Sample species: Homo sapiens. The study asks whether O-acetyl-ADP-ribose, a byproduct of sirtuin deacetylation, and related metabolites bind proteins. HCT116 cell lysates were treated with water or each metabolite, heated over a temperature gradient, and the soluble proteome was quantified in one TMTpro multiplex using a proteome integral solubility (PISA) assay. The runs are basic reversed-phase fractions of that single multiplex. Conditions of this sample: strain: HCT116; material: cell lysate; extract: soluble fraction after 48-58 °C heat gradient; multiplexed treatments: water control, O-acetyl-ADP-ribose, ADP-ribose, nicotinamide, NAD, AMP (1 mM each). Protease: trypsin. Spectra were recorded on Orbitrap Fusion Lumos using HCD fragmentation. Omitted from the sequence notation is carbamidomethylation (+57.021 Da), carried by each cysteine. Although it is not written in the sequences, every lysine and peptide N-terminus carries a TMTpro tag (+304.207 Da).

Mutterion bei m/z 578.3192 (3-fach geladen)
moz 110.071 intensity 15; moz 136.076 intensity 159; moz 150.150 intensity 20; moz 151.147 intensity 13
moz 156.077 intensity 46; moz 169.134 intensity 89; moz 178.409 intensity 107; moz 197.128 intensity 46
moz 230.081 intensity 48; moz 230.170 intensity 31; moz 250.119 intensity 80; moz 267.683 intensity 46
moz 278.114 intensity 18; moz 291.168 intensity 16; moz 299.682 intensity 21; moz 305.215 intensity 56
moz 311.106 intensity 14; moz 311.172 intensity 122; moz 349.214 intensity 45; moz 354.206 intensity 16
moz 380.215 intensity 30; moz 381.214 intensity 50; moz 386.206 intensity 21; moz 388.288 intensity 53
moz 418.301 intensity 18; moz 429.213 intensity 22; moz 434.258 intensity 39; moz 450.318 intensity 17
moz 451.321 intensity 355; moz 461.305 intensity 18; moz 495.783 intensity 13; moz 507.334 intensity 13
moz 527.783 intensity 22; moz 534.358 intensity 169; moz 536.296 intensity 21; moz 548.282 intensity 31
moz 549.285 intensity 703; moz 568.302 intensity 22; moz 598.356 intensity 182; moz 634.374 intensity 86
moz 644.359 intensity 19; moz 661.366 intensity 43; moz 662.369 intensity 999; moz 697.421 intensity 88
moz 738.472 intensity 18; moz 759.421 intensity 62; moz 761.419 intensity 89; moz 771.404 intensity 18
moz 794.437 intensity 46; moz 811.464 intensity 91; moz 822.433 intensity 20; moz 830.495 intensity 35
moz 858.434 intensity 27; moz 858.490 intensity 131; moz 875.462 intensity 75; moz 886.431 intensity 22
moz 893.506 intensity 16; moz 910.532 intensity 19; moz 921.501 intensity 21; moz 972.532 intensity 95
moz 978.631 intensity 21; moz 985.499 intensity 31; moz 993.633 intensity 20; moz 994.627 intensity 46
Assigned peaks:
m/z 451.321: y1+ +K
m/z 598.356: y2+ +M(+15.99)
m/z 299.682: y2++
m/z 761.419: y3+ +Y
m/z 381.214: y3++
m/z 875.462: y4+ +N
m/z 536.296: y6++ +PV
m/z 434.258: b1+ +E
m/z 549.285: b2+ +D
m/z 662.369: b3+ +I
m/z 759.421: b4+ +P
m/z 858.490: b5+ +V
m/z 972.532: b6+ +N
m/z 534.358: y2-CH4SO+
m/z 267.683: y2-CH4SO++
m/z 291.168: y2-NH3++
m/z 697.421: y3-CH4SO+
m/z 349.214: y3-CH4SO++
m/z 811.464: y4-CH4SO+
m/z 858.434: y4-NH3+
m/z 910.532: y5-CH4SO+
m/z 527.783: y6-NH3++
m/z 644.359: b3-H2O+
m/z 634.374: a3+
m/z 830.495: a5+
m/z 169.134: int. PV-CO
m/z 197.128: int. PV
m/z 250.119: int. NY-CO
m/z 278.114: int. NY
m/z 311.106: int. YM(+15.99)
m/z 311.172: int. PVN
m/z 136.076: Y immonium
m/z 305.215: cleaved tag
First choice: EDIPVNYM(+15.99)K 99%
Mods: oxidation on M8
Elemental formula: C65[13C]14H127N13[15N]4O23S
Calculated monoisotopic mass: 1731.9363 Da
Share of listed intensity explained: 82%
Bond coverage: 8 of 8
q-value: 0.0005
Protein: Beta-hexosaminidase subunit alpha (HEXA, P06865)
Protein positions: 394-402
Neutral mass: 1731.936 Da
Residues whose order the peaks leave open: none